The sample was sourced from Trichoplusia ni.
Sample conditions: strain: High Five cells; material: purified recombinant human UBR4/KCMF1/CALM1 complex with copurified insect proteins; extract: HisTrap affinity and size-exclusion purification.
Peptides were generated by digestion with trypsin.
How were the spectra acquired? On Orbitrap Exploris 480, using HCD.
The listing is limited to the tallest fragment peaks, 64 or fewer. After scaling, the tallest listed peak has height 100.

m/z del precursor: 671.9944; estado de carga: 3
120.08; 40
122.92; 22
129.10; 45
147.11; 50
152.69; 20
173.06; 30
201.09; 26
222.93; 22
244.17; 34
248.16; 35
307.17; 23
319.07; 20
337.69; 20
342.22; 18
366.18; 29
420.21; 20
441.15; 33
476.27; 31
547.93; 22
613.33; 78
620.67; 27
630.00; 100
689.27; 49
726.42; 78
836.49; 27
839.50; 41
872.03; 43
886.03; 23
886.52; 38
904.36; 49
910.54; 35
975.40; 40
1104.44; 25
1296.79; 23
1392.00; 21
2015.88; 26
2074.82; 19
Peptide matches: {"[Carbamyl]-EMHFTSQAEAILHDLTK": "high"}
Formula: C87H136N24O29S; Mass error: -0.6 ppm; Explained intensity: 57%; Bond coverage: 12 of 16; From protein: DmX-like protein 2 isoform X1 (LOC113503468, A0A7E5WLM7); Protein positions: 398-414; Organism: Trichoplusia ni; Residues the ladder does not order: M2-H3, F4-T5, S6-Q7, D14-L15
Labelled peaks: {"Imm-F": 120.08, "y1-H2O+": 129.10, "y1+": 147.11, "b1+": 173.06, "int. AE": 201.09, "y2+": 248.16, "y5++": 307.17, "int. LHD": 366.18, "b3+": 441.15, "y4+": 476.27, "y5+": 613.33, "b5+": 689.27, "y6+": 726.42, "y7+": 839.50, "b7+": 904.36, "y8+": 910.54, "b8+": 975.40, "b9+": 1104.44}